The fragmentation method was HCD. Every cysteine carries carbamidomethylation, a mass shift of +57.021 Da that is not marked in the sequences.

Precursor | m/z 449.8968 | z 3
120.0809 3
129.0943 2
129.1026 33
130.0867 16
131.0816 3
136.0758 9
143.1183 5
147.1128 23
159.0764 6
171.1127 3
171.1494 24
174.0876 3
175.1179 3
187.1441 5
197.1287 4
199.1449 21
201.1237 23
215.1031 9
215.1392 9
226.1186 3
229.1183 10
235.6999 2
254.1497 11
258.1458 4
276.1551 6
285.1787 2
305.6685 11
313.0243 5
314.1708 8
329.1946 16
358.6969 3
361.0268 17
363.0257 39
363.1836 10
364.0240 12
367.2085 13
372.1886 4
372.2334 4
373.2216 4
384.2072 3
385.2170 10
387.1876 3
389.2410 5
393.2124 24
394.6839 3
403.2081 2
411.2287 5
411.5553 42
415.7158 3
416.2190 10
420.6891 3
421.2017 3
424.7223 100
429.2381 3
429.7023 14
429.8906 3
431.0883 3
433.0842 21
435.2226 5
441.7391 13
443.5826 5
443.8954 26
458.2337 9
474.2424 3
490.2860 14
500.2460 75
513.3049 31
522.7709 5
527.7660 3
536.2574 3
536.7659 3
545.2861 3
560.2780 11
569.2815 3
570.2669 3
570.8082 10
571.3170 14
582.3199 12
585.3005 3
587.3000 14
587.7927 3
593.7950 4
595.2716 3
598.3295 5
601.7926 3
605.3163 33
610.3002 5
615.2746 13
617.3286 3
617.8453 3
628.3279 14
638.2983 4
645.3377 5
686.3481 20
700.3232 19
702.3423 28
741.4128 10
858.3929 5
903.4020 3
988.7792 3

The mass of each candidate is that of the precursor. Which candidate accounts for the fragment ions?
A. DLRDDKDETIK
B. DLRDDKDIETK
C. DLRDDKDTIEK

Choice C, DLRDDKDTIEK. b and y ions that find a matching peak: 13 for A, 13 for B and 16 for C.

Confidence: secure
Peak labels:
y1-H2O 129.1026
y1-NH3 130.0867
y1 147.1128
internal TI-CO 187.1441
internal TI-H2O 197.1287
a2 201.1237
internal TI 215.1392
b2 229.1183
y2-H2O 258.1458
y2 276.1551
y6-NH3^2 358.6969
b6-H2O^2 363.1836
y6^2 367.2085
b6^2 372.1886
b3 385.2170
y3 389.2410
y10^3 411.5553
y7-H2O^2 415.7158
b7-H2O^2 420.6891
y7^2 424.7223
b7^2 429.7023
precursor-H2O^3 443.8954
y4 490.2860
b4 500.2460
b9-H2O^2 527.7660
b9^2 536.7659
y9^2 560.2780
y5-H2O 587.3000
y5 605.3163
b5 615.2746
b7 858.3929